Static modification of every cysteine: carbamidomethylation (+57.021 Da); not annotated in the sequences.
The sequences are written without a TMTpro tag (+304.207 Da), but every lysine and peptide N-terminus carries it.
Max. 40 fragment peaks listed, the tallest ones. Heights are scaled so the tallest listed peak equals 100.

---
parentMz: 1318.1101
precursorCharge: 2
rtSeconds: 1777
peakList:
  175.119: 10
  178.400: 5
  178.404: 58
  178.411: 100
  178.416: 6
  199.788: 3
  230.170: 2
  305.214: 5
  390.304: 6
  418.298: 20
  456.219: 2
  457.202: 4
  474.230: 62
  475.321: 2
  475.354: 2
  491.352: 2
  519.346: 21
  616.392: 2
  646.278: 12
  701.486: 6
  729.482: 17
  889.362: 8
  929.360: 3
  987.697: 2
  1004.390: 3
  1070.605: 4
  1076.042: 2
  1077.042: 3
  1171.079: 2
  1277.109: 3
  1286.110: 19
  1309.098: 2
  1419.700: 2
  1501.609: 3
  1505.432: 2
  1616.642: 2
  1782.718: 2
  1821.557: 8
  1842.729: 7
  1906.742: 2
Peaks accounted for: {"175.12": "y(1) +R", "474.23": "y(4) +PSD", "646.28": "y(6) +GD", "889.36": "y(8) +QD", "1004.39": "y(9) +D", "1906.74": "y(17)", "418.30": "b(1) +L", "519.35": "b(2) +T", "616.39": "b(3) +P", "729.48": "b(4) +L", "1070.61": "b(7) +PED", "456.22": "y(4)-H2O", "457.20": "y(4)-NH3", "1501.61": "y(14)-CH4SO", "1616.64": "y(15)-CH4SO", "1842.73": "y(17)-CH4SO", "390.30": "a(1)", "491.35": "a(2)", "701.49": "a(4)", "1286.11": "parent-CH4SO++", "1309.10": "parent-H2O++", "305.21": "tag ion"}
ID: LTPLPEDNSM[+15.9949]NVDQDGDPSDR, probability 99%
Modifications: oxidation on M10; Molecular formula: C101[13C]7H172N28[15N]2O44S; Monoisotopic mass: 2634.2040 Da; Error: +0.6 ppm; Intensity explained: 51%; Cleavages seen: 10 of 20; Protein's organism: Homo sapiens; Measured neutral mass: 2634.206 Da; Stretches of unproven order: P5-D7, N8-V12, Q14-D15, G16-D17, P18-D20

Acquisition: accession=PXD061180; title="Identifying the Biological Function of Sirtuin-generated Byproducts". The biological material was derived from Homo sapiens. Recorded for this sample: strain: HCT116; material: cell lysate; extract: soluble fraction after 48-58 °C heat gradient; multiplexed treatments: water control, O-acetyl-ADP-ribose, ADP-ribose, nicotinamide, NAD, AMP (1 mM each). Proteins were cut into peptides with trypsin. Precursors were fragmented using HCD; instrument: Orbitrap Fusion Lumos.